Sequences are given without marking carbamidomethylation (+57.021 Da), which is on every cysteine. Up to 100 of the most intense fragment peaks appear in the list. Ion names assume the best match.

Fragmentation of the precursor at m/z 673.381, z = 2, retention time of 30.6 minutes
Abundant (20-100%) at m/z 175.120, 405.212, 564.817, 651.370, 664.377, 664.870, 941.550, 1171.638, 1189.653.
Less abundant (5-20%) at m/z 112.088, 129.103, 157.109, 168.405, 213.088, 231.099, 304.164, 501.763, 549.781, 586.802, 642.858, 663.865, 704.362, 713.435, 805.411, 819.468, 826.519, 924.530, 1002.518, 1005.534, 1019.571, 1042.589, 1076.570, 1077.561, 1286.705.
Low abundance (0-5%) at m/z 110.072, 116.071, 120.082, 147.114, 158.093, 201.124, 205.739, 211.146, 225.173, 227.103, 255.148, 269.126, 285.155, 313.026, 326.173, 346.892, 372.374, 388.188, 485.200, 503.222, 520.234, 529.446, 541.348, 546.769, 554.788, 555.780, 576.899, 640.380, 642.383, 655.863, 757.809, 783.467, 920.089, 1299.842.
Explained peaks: [(112.09, "imm(R-NH3)"), (157.11, "y1-H2O"), (158.09, "y1-NH3"), (175.12, "y1"), (201.12, "internal-TV"), (213.09, "internal-TE-H2O"), (231.10, "internal-TE"), (304.16, "y2"), (388.19, "y3-NH3"), (405.21, "y3"), (520.23, "y4"), (541.35, "b5"), (664.38, "precursor-H2O++"), (664.87, "precursor-NH3++"), (704.36, "y6"), (713.44, "b7"), (805.41, "y7"), (826.52, "b8"), (924.53, "b9-NH3"), (941.55, "b9"), (1005.53, "y9"), (1042.59, "b10"), (1076.57, "y10"), (1171.64, "b11"), (1189.65, "y11")]
Suggested sequence: RLATVTALDTER
Match probability: 0.99
Mods: none
Monoisotopic mass: 1344.7361 Da
Bonds covered: 10 of 11
Protein: Kelch domain-containing protein 9 (KLHDC9, Q8NEP7)
Protein's organism: Homo sapiens
Measured neutral mass: 1344.747 Da
Residues whose order the peaks leave open: T4-V5

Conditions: Sample species: Homo sapiens. The peptides result from digestion with trypsin. Frag. method: HCD.